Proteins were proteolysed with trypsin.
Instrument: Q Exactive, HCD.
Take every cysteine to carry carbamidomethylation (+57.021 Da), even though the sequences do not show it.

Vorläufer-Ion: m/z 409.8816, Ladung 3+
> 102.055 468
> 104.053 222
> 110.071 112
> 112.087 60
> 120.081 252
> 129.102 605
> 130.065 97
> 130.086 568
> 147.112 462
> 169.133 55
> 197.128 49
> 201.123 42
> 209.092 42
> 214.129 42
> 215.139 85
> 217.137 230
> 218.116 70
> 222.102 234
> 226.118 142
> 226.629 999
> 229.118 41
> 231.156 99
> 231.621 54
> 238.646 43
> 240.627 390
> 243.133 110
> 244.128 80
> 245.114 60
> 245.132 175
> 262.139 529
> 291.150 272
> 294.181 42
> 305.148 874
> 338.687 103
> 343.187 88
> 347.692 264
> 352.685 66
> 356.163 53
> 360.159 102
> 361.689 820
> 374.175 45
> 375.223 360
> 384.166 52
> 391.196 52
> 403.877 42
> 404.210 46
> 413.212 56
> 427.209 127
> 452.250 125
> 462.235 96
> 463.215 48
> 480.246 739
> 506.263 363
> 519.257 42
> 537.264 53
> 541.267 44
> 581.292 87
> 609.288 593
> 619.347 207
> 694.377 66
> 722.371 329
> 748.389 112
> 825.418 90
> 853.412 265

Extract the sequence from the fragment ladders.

The uncharged mass of the precursor at m/z 409.8816 (3+) is 1226.623 Da.

y-ion ladder, read starting at the C-terminus, from H2O plus a proton (19.018):
y1 147.112: +128.094 = K
y2 262.139: +115.027 = D
y3 375.223: +113.084 = L/I
y4 506.263: +131.040 = M
y5 619.347: +113.084 = L/I
y6 748.389: +129.042 = E
Delta mass, final y ion to intact peptide (MH+): 479.24 = a gap (residues unknown)

b ladder from the N-terminus, baseline proton = 1.007:
b2 343.187: +342.180 = a gap consistent with R + W
b3 480.246: +137.059 = H
b4 609.288: +129.042 = E
b5 722.371: +113.083 = L/I
b6 853.412: +131.041 = M
Between the last b ion and the whole peptide (MH+ - H2O): 356.21 = a gap (residues unknown)

What the steps support is [gap 342.180]HELMLDK; they leave the rest open. Each L may be isoleucine.

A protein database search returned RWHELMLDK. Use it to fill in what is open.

The gap of 342.180 is RW, calculated 342.180.
The peptide's calculated mass is 1226.623 Da.

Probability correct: 0.99
Peak labels: b4 2+ = 305.148, b5 2+ = 361.689, b3 = 480.246, y1-H2O = 129.102, b4 = 609.288, y1-NH3 = 130.086, y2 = 262.139, immonium E = 102.055, y1 = 147.112, b3 2+ = 240.627, y4 = 506.263, y3 = 375.223, b5 = 722.371, b6 = 853.412, int(LM-CO) = 217.137, immonium M = 104.053, y5 = 619.347, int(LM) = 245.132, b6 2+ = 427.209, a3 = 452.250, immonium H = 110.071, y6 = 748.389, int(EL) = 243.133, int(MLD) = 360.159, b3-H2O = 462.235, a6 = 825.418, b2 = 343.187, a4 = 581.292, int(EL-CO) = 215.139, y2-H2O = 244.128, a5 = 694.377, b5-H2O 2+ = 352.685, immonium R-NH3 = 112.087, y2-NH3 = 245.114, b3-H2O 2+ = 231.621, int(ELM-H2O) = 356.163, b3-NH3 = 463.215, parent-H2O 3+ isotope = 404.210, int(ELM) = 374.175, b8 2+ = 541.267, parent-H2O 3+ = 403.877, int(LD-CO) = 201.123, int(LD) = 229.118